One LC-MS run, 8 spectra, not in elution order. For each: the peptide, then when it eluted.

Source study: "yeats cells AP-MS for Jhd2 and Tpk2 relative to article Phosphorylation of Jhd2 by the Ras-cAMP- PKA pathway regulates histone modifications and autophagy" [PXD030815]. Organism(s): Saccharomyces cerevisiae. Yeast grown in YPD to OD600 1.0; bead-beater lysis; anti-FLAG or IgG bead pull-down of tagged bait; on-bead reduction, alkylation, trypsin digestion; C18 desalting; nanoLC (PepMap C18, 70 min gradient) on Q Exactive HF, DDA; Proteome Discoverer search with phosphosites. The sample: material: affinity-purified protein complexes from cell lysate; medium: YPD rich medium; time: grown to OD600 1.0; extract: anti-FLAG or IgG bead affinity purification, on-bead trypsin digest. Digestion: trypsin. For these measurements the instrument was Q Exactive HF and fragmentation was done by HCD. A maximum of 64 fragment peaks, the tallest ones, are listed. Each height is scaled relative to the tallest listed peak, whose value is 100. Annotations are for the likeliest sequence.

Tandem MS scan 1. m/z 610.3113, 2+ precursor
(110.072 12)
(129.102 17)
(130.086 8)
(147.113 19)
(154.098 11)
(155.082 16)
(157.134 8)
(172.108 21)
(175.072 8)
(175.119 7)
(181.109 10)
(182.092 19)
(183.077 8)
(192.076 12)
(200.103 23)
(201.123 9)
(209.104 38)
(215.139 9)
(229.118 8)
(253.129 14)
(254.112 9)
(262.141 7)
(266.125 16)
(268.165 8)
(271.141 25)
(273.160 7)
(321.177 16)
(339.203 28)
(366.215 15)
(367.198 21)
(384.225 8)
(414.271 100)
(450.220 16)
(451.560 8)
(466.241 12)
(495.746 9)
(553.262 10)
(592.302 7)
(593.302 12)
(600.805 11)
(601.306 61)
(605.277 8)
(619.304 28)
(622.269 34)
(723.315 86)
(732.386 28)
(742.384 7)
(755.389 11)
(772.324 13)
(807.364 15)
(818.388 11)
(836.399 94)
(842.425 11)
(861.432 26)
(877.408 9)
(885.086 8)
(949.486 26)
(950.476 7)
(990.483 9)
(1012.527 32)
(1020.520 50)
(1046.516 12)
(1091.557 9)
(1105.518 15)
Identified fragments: 147.11 [y1] | 321.18 [y3] | 450.22 [y4] | 622.27 [y6] | 723.32 [y7] | 836.40 [y8] | 949.49 [y9] | 1020.52 [y10] | 1091.56 [y11] | 200.10 [b2] | 271.14 [b3] | 384.23 [b4] | 129.10 [y1-H2O] | 130.09 [y1-NH3] | 818.39 [y8-H2O] | 466.24 [y9-H2O²⁺] | 182.09 [b2-H2O] | 183.08 [b2-NH3] | 253.13 [b3-H2O] | 254.11 [b3-NH3] | 366.22 [b4-H2O] | 367.20 [b4-NH3] | 172.11 [a2] | 601.31 [parent-H2O²⁺] | 175.07 [SS internal] | 215.14 [LT internal]
Candidate: QAAILTGDESSK, 0.99
Elution time: 9.1 minutes

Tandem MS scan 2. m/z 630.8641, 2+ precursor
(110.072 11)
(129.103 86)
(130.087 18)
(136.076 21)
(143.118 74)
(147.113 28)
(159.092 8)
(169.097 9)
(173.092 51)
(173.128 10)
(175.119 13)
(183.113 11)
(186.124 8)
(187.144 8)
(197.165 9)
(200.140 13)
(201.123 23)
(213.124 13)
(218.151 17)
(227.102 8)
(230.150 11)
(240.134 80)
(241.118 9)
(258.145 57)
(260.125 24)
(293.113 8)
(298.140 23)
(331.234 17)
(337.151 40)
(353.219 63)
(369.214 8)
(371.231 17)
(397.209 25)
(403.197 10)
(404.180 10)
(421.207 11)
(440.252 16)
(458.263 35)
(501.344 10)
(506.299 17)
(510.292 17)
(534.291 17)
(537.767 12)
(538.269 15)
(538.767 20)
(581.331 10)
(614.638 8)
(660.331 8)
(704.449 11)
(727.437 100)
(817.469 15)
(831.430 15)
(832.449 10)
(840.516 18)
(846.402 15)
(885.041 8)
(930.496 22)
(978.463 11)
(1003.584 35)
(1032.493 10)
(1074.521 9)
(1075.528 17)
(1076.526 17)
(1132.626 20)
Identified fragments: 147.11 [y1] | 218.15 [y2] | 331.23 [y3] | 501.34 [y5] | 727.44 [y7] | 840.52 [y8] | 1003.58 [y9] | 1132.63 [y10] | 258.15 [b2] | 421.21 [b3] | 534.29 [b4] | 831.43 [b7] | 930.50 [b8] | 129.10 [y1-H2O] | 130.09 [y1-NH3] | 200.14 [y2-H2O] | 201.12 [y2-NH3] | 240.13 [b2-H2O] | 241.12 [b2-NH3] | 403.20 [b3-H2O] | 404.18 [b3-NH3] | 230.15 [a2] | 506.30 [a4] | 227.10 [PE internal] | 293.11 [EY internal] | 298.14 [PEA internal] | 397.21 [PEAV internal] | 510.29 [PEAVL internal] | 581.33 [PEAVLA internal] | 136.08 [Imm-Y]
Candidate: KEYIPEAVLAK, 0.99
Elution time: 15.8 minutes

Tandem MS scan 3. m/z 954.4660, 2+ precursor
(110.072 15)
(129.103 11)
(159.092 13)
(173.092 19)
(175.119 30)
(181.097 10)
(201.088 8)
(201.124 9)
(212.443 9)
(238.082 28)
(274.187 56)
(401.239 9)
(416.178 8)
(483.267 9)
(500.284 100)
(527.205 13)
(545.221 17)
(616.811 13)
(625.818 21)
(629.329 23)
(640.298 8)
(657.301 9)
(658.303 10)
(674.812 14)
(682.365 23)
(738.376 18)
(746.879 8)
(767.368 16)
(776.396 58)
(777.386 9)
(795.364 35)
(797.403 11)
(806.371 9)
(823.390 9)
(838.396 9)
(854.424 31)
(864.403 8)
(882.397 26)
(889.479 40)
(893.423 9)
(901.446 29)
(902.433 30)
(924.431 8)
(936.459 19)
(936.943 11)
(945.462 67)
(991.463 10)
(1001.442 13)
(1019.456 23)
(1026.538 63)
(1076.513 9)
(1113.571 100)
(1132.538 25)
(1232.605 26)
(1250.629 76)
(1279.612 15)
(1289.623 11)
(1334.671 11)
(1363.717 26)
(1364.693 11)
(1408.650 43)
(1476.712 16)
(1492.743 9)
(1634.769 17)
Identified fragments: 175.12 [y1] | 274.19 [y2] | 500.28 [y4] | 629.33 [y5] | 776.40 [y6] | 889.48 [y7] | 1026.54 [y8] | 1113.57 [y9] | 1250.63 [y10] | 625.82 [y10²⁺] | 1363.72 [y11] | 682.37 [y11²⁺] | 1492.74 [y12] | 746.88 [y12²⁺] | 797.40 [y13²⁺] | 854.42 [y14²⁺] | 201.09 [b2] | 416.18 [b4] | 545.22 [b5] | 658.30 [b6] | 795.36 [b7] | 882.40 [b8] | 1019.46 [b9] | 1132.54 [b10] | 1279.61 [b11] | 1408.65 [b12] | 616.81 [y10-H2O²⁺] | 738.38 [y12-NH3²⁺] | 527.21 [b5-H2O] | 1001.44 [b9-H2O] | 173.09 [a2] | 767.37 [a7] | 991.46 [a9] | 945.46 [parent-H2O²⁺] | 110.07 [Imm-H]
Candidate: AENTELHSHIFEPEVR, 0.99
Elution time: 14.9 minutes

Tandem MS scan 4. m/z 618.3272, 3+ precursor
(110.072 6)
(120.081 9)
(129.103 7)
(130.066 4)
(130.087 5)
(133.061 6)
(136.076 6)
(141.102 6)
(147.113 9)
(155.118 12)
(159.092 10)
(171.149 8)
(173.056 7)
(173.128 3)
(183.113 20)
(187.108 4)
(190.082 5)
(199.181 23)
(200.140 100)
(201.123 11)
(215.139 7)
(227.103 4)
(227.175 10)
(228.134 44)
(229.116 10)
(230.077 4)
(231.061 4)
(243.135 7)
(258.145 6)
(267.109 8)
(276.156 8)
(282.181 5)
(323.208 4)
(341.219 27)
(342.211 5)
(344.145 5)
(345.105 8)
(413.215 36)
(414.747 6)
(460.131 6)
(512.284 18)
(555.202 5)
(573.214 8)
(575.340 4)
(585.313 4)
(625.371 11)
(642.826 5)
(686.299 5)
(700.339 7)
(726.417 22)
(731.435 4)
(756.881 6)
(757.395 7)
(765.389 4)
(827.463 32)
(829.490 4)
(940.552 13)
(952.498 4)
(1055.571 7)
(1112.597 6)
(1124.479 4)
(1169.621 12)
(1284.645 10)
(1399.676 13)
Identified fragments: 147.11 [y1] | 276.16 [y2] | 413.22 [y3] | 512.28 [y4] | 625.37 [y5] | 726.42 [y6] | 827.46 [y7] | 940.55 [y8] | 1055.57 [y9] | 1112.60 [y10] | 1169.62 [y11] | 585.31 [y11²⁺] | 1284.65 [y12] | 642.83 [y12²⁺] | 1399.68 [y13] | 700.34 [y13²⁺] | 756.88 [y14²⁺] | 228.13 [b2] | 341.22 [b3] | 129.10 [y1-H2O] | 130.09 [y1-NH3] | 258.15 [y2-H2O] | 130.07 [y2-NH3²⁺] | 323.21 [b3-H2O] | 200.14 [a2] | 173.06 [DG internal] | 199.18 [LI-CO internal] | 201.12 [LD-CO internal] | 215.14 [LT internal] | 227.18 [LI internal] | 229.12 [LD internal] | 230.08 [DGG internal] | 231.06 [DD internal] | 267.11 [HE internal] | 344.15 [LDD internal] | 345.11 [DDGG internal] | 110.07 [Imm-H]
Candidate: NLILDDGGDLTTLVHEK, 0.99
Elution time: 38.2 minutes

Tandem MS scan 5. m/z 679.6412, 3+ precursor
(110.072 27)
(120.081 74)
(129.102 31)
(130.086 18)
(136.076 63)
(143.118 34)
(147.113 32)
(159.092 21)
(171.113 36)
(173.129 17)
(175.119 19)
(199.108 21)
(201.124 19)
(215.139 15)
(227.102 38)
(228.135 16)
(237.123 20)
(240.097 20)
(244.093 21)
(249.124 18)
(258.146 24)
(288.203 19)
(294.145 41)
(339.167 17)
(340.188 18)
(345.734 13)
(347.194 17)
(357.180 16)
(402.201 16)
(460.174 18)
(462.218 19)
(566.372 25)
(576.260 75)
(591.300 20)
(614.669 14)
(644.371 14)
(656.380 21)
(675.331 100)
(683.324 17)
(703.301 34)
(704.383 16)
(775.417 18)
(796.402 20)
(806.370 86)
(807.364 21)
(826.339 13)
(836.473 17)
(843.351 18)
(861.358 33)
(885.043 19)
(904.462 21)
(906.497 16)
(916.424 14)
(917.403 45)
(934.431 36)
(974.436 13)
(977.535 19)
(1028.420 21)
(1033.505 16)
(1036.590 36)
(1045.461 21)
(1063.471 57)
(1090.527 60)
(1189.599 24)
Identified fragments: 147.11 [y1] | 347.19 [y3] | 462.22 [y4] | 576.26 [y5] | 675.33 [y6] | 806.37 [y7] | 934.43 [y8] | 1063.47 [y9] | 402.20 [b5] | 861.36 [b9] | 974.44 [b10] | 129.10 [y1-H2O] | 130.09 [y1-NH3] | 258.15 [y2-H2O] | 916.42 [y8-H2O] | 917.40 [y8-NH3] | 1045.46 [y9-H2O] | 843.35 [b9-H2O] | 339.17 [NEI-H2O internal] | 357.18 [NEI internal]
Candidate: GSSGLSENEIEQMVNDAEK, 0.99
Elution time: 42.1 minutes

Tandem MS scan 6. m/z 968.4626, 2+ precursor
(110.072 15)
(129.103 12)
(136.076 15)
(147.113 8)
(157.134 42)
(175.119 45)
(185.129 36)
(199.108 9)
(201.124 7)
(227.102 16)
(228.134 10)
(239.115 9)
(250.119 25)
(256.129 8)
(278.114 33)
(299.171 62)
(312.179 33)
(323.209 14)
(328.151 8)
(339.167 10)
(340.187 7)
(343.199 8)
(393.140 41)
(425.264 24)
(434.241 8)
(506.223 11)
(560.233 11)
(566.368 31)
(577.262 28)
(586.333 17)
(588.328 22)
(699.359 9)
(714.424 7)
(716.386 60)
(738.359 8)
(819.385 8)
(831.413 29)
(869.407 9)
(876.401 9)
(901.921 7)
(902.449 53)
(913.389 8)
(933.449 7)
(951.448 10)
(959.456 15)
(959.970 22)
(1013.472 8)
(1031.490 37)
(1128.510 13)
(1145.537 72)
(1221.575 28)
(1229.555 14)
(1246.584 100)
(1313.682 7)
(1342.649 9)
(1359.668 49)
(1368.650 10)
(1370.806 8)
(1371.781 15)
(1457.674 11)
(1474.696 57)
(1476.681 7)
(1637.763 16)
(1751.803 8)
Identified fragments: 175.12 [y1] | 312.18 [y2] | 425.26 [y3] | 588.33 [y4] | 716.39 [y5] | 831.41 [y6] | 902.45 [y7] | 1031.49 [y8] | 1145.54 [y9] | 1246.58 [y10] | 1359.67 [y11] | 1474.70 [y12] | 1637.76 [y13] | 819.39 [y13²⁺] | 1751.80 [y14] | 876.40 [y14²⁺] | 185.13 [b2] | 299.17 [b3] | 577.26 [b5] | 699.36 [y5-NH3] | 1128.51 [y9-NH3] | 1229.56 [y10-NH3] | 1342.65 [y11-NH3] | 1457.67 [y12-NH3] | 560.23 [b5-NH3] | 157.13 [a2] | 959.46 [parent-H2O²⁺] | 228.13 [IN internal] | 250.12 [NY-CO internal] | 278.11 [NY internal] | 393.14 [NYD internal] | 506.22 [INYD internal] | 110.07 [Imm-H] | 136.08 [Imm-Y]
Candidate: AINYDLTNEADQYLHR, 0.99
Elution time: 32.7 minutes

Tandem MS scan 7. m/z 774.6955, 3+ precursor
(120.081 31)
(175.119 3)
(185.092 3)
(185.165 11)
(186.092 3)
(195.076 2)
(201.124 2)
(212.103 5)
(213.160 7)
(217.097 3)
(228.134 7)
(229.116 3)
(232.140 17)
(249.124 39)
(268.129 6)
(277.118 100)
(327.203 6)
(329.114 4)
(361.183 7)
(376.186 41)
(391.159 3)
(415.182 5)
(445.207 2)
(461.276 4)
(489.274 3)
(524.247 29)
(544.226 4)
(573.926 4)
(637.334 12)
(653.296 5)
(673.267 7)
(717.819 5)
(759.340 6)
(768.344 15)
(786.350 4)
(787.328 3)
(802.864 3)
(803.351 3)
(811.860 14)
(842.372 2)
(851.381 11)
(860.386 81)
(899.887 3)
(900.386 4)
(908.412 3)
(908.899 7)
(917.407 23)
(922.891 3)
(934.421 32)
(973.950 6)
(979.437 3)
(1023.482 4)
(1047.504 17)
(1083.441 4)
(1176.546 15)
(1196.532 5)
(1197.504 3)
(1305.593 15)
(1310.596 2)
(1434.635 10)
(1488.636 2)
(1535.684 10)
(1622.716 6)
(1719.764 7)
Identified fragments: 175.12 [y1] | 232.14 [y2] | 361.18 [y3] | 524.25 [y4] | 637.33 [y5] | 934.42 [y7] | 1047.50 [y8] | 1176.55 [y9] | 1305.59 [y10] | 653.30 [y10²⁺] | 1434.64 [y11] | 717.82 [y11²⁺] | 1535.68 [y12] | 768.34 [y12²⁺] | 1622.72 [y13] | 811.86 [y13²⁺] | 1719.76 [y14] | 860.39 [y14²⁺] | 917.41 [y15²⁺] | 973.95 [y16²⁺] | 1023.48 [y17²⁺] | 277.12 [b2] | 376.19 [b3] | 489.27 [b4] | 759.34 [y12-H2O²⁺] | 803.35 [y13-NH3²⁺] | 851.38 [y14-H2O²⁺] | 908.90 [y15-NH3²⁺] | 249.12 [a2] | 461.28 [a4] | 185.09 [PS internal] | 185.17 [VI-CO internal] | 201.12 [EV-CO internal] | 212.10 [NP internal] | 213.16 [VI internal] | 228.13 [IN internal] | 229.12 [EV internal] | 327.20 [VIN internal] | 415.18 [PSTE internal] | 544.23 [PSTEE internal] | 673.27 [PSTEEE internal] | 120.08 [Imm-F]
Candidate: FEVINPSTEEEIC[Carbamidomethyl]HIYEGR, 0.99
Elution time: 41.8 minutes

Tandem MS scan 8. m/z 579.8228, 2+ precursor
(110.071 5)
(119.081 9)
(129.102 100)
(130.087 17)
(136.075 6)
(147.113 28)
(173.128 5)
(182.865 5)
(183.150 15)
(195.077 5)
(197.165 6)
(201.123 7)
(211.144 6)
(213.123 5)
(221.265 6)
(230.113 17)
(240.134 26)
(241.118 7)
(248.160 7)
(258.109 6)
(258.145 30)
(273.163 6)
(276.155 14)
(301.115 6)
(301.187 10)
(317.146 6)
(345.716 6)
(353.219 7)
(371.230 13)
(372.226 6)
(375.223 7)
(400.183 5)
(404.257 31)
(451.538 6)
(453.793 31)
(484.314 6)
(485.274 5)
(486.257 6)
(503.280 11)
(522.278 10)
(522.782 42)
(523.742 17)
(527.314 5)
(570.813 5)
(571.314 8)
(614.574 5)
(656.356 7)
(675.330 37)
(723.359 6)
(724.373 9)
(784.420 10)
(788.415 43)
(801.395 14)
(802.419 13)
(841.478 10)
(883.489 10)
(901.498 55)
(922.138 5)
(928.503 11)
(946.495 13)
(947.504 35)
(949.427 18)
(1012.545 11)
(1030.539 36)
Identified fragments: 147.11 [y1] | 276.16 [y2] | 375.22 [y3] | 503.28 [y4] | 675.33 [y6] | 788.42 [y7] | 901.50 [y8] | 1030.54 [y9] | 258.15 [b2] | 371.23 [b3] | 484.31 [b4] | 656.36 [b6] | 784.42 [b7] | 883.49 [b8] | 129.10 [y1-H2O] | 130.09 [y1-NH3] | 485.27 [y4-H2O] | 486.26 [y4-NH3] | 240.13 [b2-H2O] | 241.12 [b2-NH3] | 353.22 [b3-H2O] | 570.81 [parent-H2O²⁺] | 571.31 [parent-NH3²⁺] | 301.12 [GDQ internal] | 400.18 [GDQV internal]
Candidate: KEILGDQVEK, 0.99
Elution time: 7.7 minutes